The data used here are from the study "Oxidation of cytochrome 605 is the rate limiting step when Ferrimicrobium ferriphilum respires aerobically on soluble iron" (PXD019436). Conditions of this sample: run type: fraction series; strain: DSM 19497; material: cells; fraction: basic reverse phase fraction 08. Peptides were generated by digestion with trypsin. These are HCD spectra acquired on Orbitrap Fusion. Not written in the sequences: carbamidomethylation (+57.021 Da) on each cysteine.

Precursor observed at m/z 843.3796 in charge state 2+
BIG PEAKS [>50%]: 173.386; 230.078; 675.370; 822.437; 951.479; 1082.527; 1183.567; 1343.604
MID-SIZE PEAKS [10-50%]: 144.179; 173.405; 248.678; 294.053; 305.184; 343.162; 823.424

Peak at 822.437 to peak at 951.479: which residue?
The residue matching the gap of 129.042 is glutamate (E), residue mass 129.043.

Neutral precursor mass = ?
Applying (m/z − 1.00728) × 2 yields 1684.745 Da.

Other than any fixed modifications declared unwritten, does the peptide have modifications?
No reportable modification.

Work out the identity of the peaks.
305.184: y3, 675.370: y7, 822.437: y8, 951.479: y9, 1082.527: y10, 1183.567: y11, 1343.604: y12, 230.078: b2, 343.162: b3

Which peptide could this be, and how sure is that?
DNLCTMEFPTTAASK (confidence 0.99)